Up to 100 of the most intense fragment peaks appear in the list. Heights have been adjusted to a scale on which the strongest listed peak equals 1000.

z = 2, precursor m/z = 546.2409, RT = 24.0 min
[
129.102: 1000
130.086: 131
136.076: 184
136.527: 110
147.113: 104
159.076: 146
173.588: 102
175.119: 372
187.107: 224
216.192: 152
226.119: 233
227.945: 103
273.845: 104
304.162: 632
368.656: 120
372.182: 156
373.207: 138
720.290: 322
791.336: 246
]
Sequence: GDKAWDDER
ID confidence: confident, 99%
Alternative assignments: none
Mods: none; Share of listed intensity explained: 38%; Bonds covered: 4 of 8; Precursor neutral mass: 1090.467 Da; Specificity: one end was not made by the enzyme; Stretches of unproven order: G1-K3, W5-D7
Assigned peaks: y1 = 175.119 | y2 = 304.162 | b4 = 372.182 | y5 = 720.290 | y6 = 791.336

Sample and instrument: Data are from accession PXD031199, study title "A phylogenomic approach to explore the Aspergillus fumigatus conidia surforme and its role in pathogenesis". Experimental condition: material: conidial surface peptides (trypsin shaving); medium: potato dextrose agar. enzyme=trypsin. Data were collected on Q Exactive HF.